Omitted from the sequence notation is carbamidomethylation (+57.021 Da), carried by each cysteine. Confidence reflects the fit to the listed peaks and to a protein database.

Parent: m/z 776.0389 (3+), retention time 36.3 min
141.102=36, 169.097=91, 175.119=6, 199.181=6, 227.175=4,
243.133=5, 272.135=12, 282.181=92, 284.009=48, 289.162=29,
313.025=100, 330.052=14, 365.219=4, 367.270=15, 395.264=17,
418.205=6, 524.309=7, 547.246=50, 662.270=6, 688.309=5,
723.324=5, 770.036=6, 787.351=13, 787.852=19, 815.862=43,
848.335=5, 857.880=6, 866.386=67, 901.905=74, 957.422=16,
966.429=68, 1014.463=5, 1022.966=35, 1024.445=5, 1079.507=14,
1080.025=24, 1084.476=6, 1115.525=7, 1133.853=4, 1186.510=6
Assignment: PALLEATGGAAGAGGAGRGEDEENR
Certainty: 99%
Mods: none
Monoisotopic mass: 2325.0945 Da
Precursor mass error: +0.1 ppm
Share of listed intensity explained: 77%
Bonds covered: 14 of 24
Protein match: BTB/POZ domain-containing adapter for CUL3-mediated RhoA degradation protein 1 (KCTD13, Q8WZ19)
Residues: 277-301
Taxon: Homo sapiens
Neutral mass: 2325.095 Da
Residues the ladder does not order: P1-A2, G9-A10, A11-R18, G19-E20
Interpreted peaks: 141.10 a2 | 169.10 b2 | 175.12 y1 | 199.18 internal LL-CO | 227.18 internal LL | 243.13 internal LE | 272.14 y2-NH3 | 282.18 b3 | 289.16 y2 | 367.27 a4 | 395.26 b4 | 418.21 y3 | 524.31 b5 | 547.25 y4 | 662.27 y5 | 723.32 y15++ | 770.04 precursor-H2O+++ | 787.35 y17++ | 787.85 y17++ isotope | 815.86 y18++ | 848.34 y7 | 857.88 y19-NH3++ | 866.39 y19++ | 901.91 y20++ | 957.42 y21-H2O++ | 966.43 y21++ | 1014.46 y22-NH3++ | 1022.97 y22++ | 1079.51 y23++

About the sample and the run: Sample source (organism): Homo sapiens. Fragmentation was carried out by HCD.